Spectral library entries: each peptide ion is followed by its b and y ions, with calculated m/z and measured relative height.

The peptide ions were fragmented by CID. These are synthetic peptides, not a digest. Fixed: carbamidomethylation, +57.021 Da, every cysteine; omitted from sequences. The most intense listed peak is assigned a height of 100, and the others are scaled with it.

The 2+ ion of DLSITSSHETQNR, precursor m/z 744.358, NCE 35
229.118 / 5 = b2+, 289.162 / 4 = y2+, 316.150 / 10 = b3+, 392.688 / 6 = y6++,
417.220 / 8 = y3+, 429.234 / 2 = b4+, 436.204 / 5 = y7++, 479.720 / 8 = y8++,
518.268 / 37 = y4+, 530.282 / 33 = b5+, 586.786 / 30 = y10++, 617.314 / 1 = b6+,
630.302 / 82 = y11++, 647.311 / 37 = y5+, 686.844 / 34 = y12++, 704.346 / 3 = b7+,
784.370 / 50 = y6+, 841.405 / 8 = b8+, 871.402 / 47 = y7+, 958.434 / 75 = y8+,
970.448 / 19 = b9+, 1059.481 / 100 = y9+, 1071.495 / 5 = b10+, 1172.565 / 9 = y10+,
1199.554 / 4 = b11+, 1259.597 / 7 = y11+, 1313.597 / 4 = b12+

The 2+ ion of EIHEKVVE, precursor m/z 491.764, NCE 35
148.060 / 13 = y1+, 247.129 / 20 = y2+, 370.701 / 100 = y6++, 380.193 / 7 = b3+,
418.237 / 27 = b7++, 427.243 / 20 = y7++, 474.292 / 40 = y4+, 603.335 / 20 = y5+,
736.399 / 7 = b6+, 740.394 / 20 = y6+, 835.467 / 13 = b7+

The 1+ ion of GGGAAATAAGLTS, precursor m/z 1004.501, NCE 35
486.231 / 4 = b7+, 519.277 / 4 = y6+, 557.268 / 10 = b8+, 620.325 / 10 = y7+,
628.305 / 18 = b9+, 685.326 / 14 = b10+, 691.362 / 8 = y8+, 762.399 / 22 = y9+,
798.410 / 100 = b11+, 899.458 / 88 = b12+

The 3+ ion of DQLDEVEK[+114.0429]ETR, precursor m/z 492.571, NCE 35
244.093 / 14 = b2+, 276.167 / 5 = y2+, 324.177 / 5 = y4++, 357.177 / 3 = b3+,
388.698 / 4 = y5++, 405.209 / 5 = y3+, 438.233 / 5 = y6++, 472.204 / 2 = b4+,
502.754 / 4 = y7++, 560.267 / 29 = y8++, 600.773 / 1 = b9++, 601.246 / 2 = b5+,
616.810 / 100 = y9++, 647.347 / 3 = y4+, 700.315 / 2 = b6+, 776.390 / 2 = y5+,
829.357 / 1 = b7+

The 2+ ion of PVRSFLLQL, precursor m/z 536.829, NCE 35
197.128 / 3 = b2+, 260.160 / 10 = y2+, 350.711 / 4 = b6++, 353.230 / 8 = b3+,
373.245 / 6 = y3+, 407.253 / 18 = b7++, 438.769 / 1 = y7++, 440.262 / 2 = b4+,
471.282 / 100 = b8++, 486.329 / 3 = y4+, 587.330 / 6 = b5+, 633.397 / 3 = y5+,
700.414 / 35 = b6+, 720.429 / 2 = y6+, 813.498 / 61 = b7+, 876.530 / 4 = y7+,
941.557 / 6 = b8+, 975.599 / 1 = y8+

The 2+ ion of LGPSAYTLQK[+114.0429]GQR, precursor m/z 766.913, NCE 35
303.178 / 3 = y2+, 360.199 / 25 = y3+, 426.235 / 7 = b5+, 472.767 / 2 = y7++,
554.299 / 2 = y8++, 589.298 / 13 = b6+, 602.337 / 39 = y4+, 615.828 / 3 = b11++,
633.333 / 4 = y10++, 681.860 / 100 = y11++, 690.346 / 5 = b7+, 710.371 / 29 = y12++,
730.395 / 46 = y5+, 803.430 / 7 = b8+, 843.480 / 32 = y6+, 931.488 / 8 = b9+,
944.527 / 59 = y7+, 1107.591 / 58 = y8+, 1173.626 / 21 = b10+, 1178.628 / 13 = y9+,
1230.648 / 5 = b11+, 1265.660 / 5 = y10+, 1358.706 / 9 = b12+

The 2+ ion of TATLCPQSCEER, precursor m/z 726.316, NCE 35
274.140 / 5 = b3+, 304.162 / 1 = y2+, 387.224 / 4 = b4+, 404.666 / 2 = y6++,
433.204 / 2 = y3+, 453.193 / 1 = y7++, 533.208 / 17 = y8++, 547.254 / 12 = b5+,
589.750 / 7 = y9++, 593.235 / 3 = y4+, 640.274 / 35 = y10++, 675.792 / 2 = y11++,
680.267 / 7 = y5+, 772.366 / 2 = b7+, 808.325 / 2 = y6+, 905.378 / 100 = y7+,
1065.409 / 46 = y8+, 1148.471 / 1 = b10+, 1178.493 / 5 = y9+, 1277.514 / 2 = b11+,
1279.541 / 2 = y10+